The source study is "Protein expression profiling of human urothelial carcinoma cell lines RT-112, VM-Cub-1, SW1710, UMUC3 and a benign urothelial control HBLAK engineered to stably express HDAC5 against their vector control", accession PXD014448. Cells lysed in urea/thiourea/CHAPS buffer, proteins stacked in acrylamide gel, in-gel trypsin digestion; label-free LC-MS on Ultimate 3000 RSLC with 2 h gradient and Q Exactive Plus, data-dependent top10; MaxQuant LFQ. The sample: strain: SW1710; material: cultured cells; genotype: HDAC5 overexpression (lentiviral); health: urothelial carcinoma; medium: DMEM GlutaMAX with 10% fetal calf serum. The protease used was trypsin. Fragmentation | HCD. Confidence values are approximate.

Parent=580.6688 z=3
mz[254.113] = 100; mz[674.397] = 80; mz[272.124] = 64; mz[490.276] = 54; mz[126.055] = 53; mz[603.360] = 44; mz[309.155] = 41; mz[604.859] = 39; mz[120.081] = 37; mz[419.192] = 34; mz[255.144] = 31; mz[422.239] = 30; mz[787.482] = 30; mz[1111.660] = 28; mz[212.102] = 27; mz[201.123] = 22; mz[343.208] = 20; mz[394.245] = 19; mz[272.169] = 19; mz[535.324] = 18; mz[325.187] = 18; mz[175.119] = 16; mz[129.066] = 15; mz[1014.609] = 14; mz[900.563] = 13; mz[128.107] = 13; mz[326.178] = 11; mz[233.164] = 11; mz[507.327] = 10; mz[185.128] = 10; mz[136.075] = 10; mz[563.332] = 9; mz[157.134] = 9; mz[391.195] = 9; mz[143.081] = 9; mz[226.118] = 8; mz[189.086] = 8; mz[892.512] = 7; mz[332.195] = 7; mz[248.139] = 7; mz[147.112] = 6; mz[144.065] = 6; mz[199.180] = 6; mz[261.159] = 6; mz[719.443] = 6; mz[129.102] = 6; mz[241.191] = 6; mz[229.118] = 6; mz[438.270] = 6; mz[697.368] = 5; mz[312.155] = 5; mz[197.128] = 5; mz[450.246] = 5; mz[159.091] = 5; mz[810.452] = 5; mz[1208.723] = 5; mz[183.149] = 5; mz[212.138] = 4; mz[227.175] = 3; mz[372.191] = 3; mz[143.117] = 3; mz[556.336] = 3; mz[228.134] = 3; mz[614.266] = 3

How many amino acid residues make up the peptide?
Length: 15 residues.

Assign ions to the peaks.
ion	m/z
y(1) +R	175.119
y(2) +P	272.169
y(3) +A	343.208
y(4) +F	490.276
y(5) +L	603.360
y(6) +A	674.397
y(7) +L	787.482
y(7)(2+)	394.245
y(8) +L	900.563
y(9) +N	1014.609
y(10) +P	1111.660
y(10)(2+)	556.336
y(11) +P	1208.723
y(11)(2+)	604.859
b(1) +(+42.01)-T	144.065
b(2) +Q	272.124
b(3) +F	419.192
y(2)-NH3	255.144
y(3)-NH3	326.178
b(2)-H2O	254.113
a(3)	391.195
LA-CO internal	157.134
LA internal	185.128
LL-CO internal	199.180
PN internal	212.102
LL internal	227.175
NL internal	228.134
FL-CO internal	233.164
FL internal	261.159
PPN internal	309.155
PNL internal	325.187
ALF internal	332.195
LPPN internal	422.239
PNLL internal	438.270
PPNLL internal	535.324
immonium F	120.081

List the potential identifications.
(+42.01)-TQFLPPNLLALFAPR
Assignment confidence: 99%

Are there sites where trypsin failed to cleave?
None were missed.